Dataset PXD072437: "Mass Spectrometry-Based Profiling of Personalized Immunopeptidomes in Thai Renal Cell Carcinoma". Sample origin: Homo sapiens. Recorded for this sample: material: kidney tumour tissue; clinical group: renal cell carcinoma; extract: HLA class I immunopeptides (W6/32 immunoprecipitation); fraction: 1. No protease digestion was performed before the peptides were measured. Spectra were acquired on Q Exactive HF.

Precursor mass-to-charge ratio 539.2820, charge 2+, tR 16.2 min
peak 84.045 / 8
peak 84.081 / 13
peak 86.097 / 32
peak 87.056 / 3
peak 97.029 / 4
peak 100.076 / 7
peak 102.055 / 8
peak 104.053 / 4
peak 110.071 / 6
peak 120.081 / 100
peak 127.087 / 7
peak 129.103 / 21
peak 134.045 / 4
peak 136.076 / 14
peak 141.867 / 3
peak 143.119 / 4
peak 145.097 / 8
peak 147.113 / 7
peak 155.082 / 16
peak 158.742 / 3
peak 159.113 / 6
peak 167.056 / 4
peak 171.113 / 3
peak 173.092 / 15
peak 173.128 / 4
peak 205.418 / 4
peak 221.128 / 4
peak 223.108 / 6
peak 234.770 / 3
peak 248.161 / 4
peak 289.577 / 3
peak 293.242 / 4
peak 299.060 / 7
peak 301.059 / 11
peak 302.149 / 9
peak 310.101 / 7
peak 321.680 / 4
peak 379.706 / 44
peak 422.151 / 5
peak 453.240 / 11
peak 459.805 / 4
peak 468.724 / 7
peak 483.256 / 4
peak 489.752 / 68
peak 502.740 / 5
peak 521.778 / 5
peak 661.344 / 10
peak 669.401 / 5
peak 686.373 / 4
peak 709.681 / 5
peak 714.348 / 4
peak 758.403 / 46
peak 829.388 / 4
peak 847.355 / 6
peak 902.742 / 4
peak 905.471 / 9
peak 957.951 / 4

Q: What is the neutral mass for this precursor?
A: It is 1076.549 Da, since (m/z − 1.00728) × 2 gives that value.

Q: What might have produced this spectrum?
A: ATFPENAVTK
Conf.: near certain, 98%
Alternative assignments: nothing close

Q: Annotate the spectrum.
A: 84.045 E-H2O immonium, 84.081 K-NH3 immonium, 87.056 N immonium, 102.055 E immonium, 120.081 F immonium, 129.103 y1-H2O, 143.119 AV-CO internal, 145.097 a2, 147.113 y1, 155.082 b2-H2O, 171.113 AV internal, 173.092 b2, 248.161 y2, 302.149 b3-H2O, 379.706 y7(2+), 453.240 y8(2+), 661.344 y6, 758.403 y7, 905.471 y8

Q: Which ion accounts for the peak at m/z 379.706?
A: Peak at m/z 379.706, assigned y7(2+): the last 7 residues (PENAVTK), charge 2+.